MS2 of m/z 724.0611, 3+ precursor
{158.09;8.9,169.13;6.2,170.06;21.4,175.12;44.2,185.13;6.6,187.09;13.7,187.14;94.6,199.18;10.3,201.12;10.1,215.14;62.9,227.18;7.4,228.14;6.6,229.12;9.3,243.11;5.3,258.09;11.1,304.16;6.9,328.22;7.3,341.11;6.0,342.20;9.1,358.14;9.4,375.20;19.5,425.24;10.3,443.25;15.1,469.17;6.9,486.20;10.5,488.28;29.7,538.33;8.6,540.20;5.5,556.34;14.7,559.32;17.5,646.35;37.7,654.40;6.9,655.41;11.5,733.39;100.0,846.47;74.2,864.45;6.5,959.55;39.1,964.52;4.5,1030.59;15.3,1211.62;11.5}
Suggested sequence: TLLDLVQDNQALLSSAIAER, probability 99%
Mods: none | Chemical formula: C93H160N26O33 | Theoretical neutral mass: 2169.1641 Da | Mass error: -1.2 ppm | Cleavages seen: 15 of 19 | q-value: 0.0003 | Protein: Mannose-6-phosphate isomerase (SMACR_06928, A0A8S8ZS65) | Stretches of unproven order: T1-L2, Q7-Q10
Annotated peaks: 175.12 [y(1) +R] | 304.16 [y(2) +E] | 375.20 [y(3) +A] | 488.28 [y(4) +I] | 559.32 [y(5) +A] | 646.35 [y(6) +S] | 733.39 [y(7) +S] | 846.47 [y(8) +L] | 959.55 [y(9) +L] | 1030.59 [y(10) +A] | 215.14 [b(2) +TL] | 328.22 [b(3) +L] | 443.25 [b(4) +D] | 556.34 [b(5) +L] | 655.41 [b(6) +V] | 1211.62 [b(11)] | 158.09 [y(1)-NH3] | 425.24 [b(4)-H2O] | 538.33 [b(5)-H2O] | 187.14 [a(2)] | 185.13 [int. AL] | 199.18 [int. LL-CO] | 201.12 [int. LS] | 227.18 [int. LL] | 228.14 [int. VQ] | 229.12 [int. LD] | 243.11 [int. NQ] | 342.20 [int. LLD] | 358.14 [int. QDN] | 486.20 [int. QDNQ]

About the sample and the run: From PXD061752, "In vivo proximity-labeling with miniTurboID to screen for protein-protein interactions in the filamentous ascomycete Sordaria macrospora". The sample was taken from Sordaria macrospora. Conditions of this sample: material: mycelium, biotin affinity-enriched proteins; medium: Biomalt maize medium. Proteins were subjected to digestion with trypsin. Spectra were acquired on Q Exactive HF. Where isotope peaks gave a fragment's charge, it was converted to its singly charged m/z.